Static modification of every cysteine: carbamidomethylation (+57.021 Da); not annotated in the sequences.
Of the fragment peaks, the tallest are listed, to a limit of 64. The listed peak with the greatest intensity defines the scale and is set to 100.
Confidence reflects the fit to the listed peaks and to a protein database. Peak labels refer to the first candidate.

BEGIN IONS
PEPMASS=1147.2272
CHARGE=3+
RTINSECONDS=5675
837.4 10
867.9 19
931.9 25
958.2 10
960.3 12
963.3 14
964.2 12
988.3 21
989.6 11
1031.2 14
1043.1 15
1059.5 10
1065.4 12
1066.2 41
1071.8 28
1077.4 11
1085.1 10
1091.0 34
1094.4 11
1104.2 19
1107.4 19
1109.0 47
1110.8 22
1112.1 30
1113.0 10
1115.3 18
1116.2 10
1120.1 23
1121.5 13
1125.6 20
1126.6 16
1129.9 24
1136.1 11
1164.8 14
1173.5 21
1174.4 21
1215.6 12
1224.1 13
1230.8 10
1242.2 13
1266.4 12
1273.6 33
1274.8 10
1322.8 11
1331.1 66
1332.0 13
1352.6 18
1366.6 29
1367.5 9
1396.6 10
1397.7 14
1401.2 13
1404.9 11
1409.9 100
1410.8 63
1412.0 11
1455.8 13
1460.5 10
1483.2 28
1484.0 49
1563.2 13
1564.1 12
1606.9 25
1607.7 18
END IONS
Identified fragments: y8 (963.3); y10 (1107.4); y16++ (931.9); y19++ (1109.0); y20++ (1173.5); y22++ (1273.6); y23++ (1331.1); y25++ (1409.9); y26++ (1483.2); y28++ (1606.9); b10 (1094.4); b25++ (1396.6); b10-NH3 (1077.4)
Top candidate: INSCFSANTVEQIIENLRQDGSPFAIEQMK (prob. 0.99)
Elemental formula: C147H235N41O50S2
Theoretical neutral mass: 3438.6548 Da
Intensity explained: 32%
Cleavages seen: 11 of 29
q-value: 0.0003
Order not shown by the fragments: I1-N2, S3-C4, S6-A7, T9-V10, Q12-I14, E15-D20, G21-S22, P23-A25, I26-K30

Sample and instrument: Protease: trypsin. Ions fragmented via CID. Fragments were measured at unit resolution, so match them within 0.5 m/z.